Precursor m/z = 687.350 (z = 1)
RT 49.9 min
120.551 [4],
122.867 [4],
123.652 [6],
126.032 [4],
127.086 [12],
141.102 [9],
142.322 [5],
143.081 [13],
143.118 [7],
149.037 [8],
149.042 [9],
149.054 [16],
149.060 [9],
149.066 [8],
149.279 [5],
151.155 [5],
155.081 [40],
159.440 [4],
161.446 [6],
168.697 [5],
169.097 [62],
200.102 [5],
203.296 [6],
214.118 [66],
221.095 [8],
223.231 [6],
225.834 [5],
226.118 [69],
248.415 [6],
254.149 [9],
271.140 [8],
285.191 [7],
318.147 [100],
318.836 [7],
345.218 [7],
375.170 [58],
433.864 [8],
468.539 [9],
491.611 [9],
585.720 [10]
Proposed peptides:
1. AAAVGPAM (0.95)
Mods: none | Calculated monoisotopic mass: 686.3421 Da | Share of listed intensity explained: 50% | Bond coverage: 5 of 7 | Source protein: Activating signal cointegrator 1 complex subunit 2 (ASCC2, Q9H1I8) | Location: 456-463 | Species: Homo sapiens | Observed mass: 686.343 Da | Order not shown by the fragments: A7-M8
Assignments: 143.081 = b2 | 214.118 = b3 | 221.095 = y2 | 226.118 = GPA internal | 254.149 = VGP internal | 318.147 = y3 | 375.170 = y4

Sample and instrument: The sample was taken from Homo sapiens. Sample conditions: strain: CD4.221 HLA-C*03:03 transfectant; material: B cell line cells; treatment: HIV-1 NL4-3 infection; extract: HLA class I-bound peptides (W6/32 immunoprecipitation). Was there a digestion step? No, the peptides were measured without protease treatment. Instrument | Orbitrap Fusion Lumos.